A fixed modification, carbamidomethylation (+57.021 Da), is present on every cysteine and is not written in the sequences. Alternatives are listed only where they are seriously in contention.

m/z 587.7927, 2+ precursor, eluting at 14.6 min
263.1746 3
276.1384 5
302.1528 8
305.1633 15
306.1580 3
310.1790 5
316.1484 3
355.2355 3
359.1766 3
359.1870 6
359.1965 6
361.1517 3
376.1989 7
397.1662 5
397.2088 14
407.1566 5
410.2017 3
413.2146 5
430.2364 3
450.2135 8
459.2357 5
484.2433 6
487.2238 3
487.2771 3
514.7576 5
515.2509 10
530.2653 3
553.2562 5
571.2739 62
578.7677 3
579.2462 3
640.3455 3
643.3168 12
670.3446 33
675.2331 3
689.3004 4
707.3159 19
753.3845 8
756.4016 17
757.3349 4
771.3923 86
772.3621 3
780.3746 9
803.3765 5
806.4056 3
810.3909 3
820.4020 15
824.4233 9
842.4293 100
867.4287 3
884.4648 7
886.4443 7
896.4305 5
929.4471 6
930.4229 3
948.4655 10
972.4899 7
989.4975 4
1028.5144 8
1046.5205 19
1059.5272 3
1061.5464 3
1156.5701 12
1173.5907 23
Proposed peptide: GAGFATVSSSYK (99%)
PTMs: none
Formula: C52H79N13O18
Error: +3.6 ppm
Backbone bonds with an ion: 9 of 11
Order not fixed by the main ion series: G1-A2, Y11-K12
Identified fragments: 310.1790 [y2+], 359.1965 [internal ATVS], 397.2088 [y3+], 484.2433 [y4+], 514.7576 [y10-H2O++], 515.2509 [y10-NH3++], 571.2739 [y5+], 670.3446 [y6+], 753.3845 [y7-H2O+], 771.3923 [y7+], 824.4233 [y8-H2O+], 842.4293 [y8+], 989.4975 [y9+], 1028.5144 [y10-H2O+], 1046.5205 [y10+]

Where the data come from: The proteins were cleaved with trypsin. Mass spectrometer: timsTOF Pro.